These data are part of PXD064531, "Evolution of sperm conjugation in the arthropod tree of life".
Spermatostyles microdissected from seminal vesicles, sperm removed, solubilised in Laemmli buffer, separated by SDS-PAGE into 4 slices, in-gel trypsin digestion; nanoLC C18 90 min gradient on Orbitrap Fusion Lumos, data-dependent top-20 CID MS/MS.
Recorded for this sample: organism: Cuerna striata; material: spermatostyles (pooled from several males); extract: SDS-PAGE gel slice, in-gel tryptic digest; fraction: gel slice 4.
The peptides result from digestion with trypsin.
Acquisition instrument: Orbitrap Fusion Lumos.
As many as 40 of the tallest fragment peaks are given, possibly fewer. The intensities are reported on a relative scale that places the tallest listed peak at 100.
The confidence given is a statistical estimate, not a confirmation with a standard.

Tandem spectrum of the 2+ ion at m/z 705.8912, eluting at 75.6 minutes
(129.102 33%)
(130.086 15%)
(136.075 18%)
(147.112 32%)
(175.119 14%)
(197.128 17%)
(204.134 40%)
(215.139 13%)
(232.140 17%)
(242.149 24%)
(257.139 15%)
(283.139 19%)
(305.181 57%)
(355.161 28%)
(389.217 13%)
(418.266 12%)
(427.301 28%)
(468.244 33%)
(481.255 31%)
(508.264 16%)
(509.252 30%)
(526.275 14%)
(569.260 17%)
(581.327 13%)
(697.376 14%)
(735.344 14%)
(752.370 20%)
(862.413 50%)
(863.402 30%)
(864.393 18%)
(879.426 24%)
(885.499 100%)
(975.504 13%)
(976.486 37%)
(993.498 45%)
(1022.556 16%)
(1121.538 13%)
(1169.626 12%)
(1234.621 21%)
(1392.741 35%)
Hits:
1. QLFHPEQLITGK 99%
Modifications: none
Elemental formula: C65H103N17O18
Monoisotopic mass: 1409.7667 Da
Matched peaks:
y1-H2O	129.102
y1-NH3	130.086
y1	147.112
internal IT-H2O	197.128
y2	204.134
internal IT	215.139
b2	242.149
y3	305.181
internal PEQ	355.161
b3	389.217
y4	418.266
internal PEQL	468.244
b4-H2O	508.264
b4-NH3	509.252
b4	526.275
internal PEQLI	581.327
precursor-NH3++	697.376
b6-NH3	735.344
b6	752.370
b7-H2O	862.413
b7-NH3	863.402
y8	885.499
b8-H2O	975.504
b8-NH3	976.486
y9	1022.556
y10	1169.626